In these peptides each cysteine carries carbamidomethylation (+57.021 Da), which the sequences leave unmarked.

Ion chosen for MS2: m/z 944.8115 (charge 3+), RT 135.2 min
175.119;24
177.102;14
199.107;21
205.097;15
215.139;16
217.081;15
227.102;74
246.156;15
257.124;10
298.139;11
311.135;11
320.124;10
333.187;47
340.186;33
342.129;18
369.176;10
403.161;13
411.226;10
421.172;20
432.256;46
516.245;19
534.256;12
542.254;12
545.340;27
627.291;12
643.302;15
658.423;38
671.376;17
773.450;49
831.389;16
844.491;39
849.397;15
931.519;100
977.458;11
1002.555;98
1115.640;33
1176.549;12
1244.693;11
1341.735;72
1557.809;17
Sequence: GFDTLTDVQQAVTDPELASADLLVSAR (99%)
PTMs: none; Molecular formula: C122H198N32O45; Calculated monoisotopic mass: 2831.4189 Da; Precursor mass error: -2.2 ppm; Intensity explained: 93%; Backbone bonds with an ion: 21 of 26; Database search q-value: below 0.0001; Protein's organism: Ruegeria pomeroyi; Neutral mass: 2831.413 Da; Order taken from the database: G1-F2, T6-V8, Q10-A11, T13-D14
Ion assignments: y1 = 175.119, a2 = 177.102, internal PE-CO = 199.107, b2 = 205.097, internal TL = 215.139, internal DT = 217.081, internal PE = 227.102, y2 = 246.156, internal QQ = 257.124, b3 = 320.124, y3 = 333.187, internal PEL = 340.186, internal DPE = 342.129, b4-H2O = 403.161, internal PELA = 411.226, b4 = 421.172, y4 = 432.256, b5-H2O = 516.245, b5 = 534.256, y5 = 545.340, y6 = 658.423, y13++ = 671.376, y7 = 773.450, b8-H2O = 831.389, y8 = 844.491, b8 = 849.397, y9 = 931.519, b9 = 977.458, y10 = 1002.555, y11 = 1115.640, b11 = 1176.549, y12 = 1244.693, y13 = 1341.735, y15 = 1557.809

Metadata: Species listed for the study: Alteromonas macleodii and Ruegeria pomeroyi DSS-3. The sample: strain: DSS-3; material: cells; medium: acetate. The digest was prepared with trypsin. What were the spectra measured on? Orbitrap Fusion.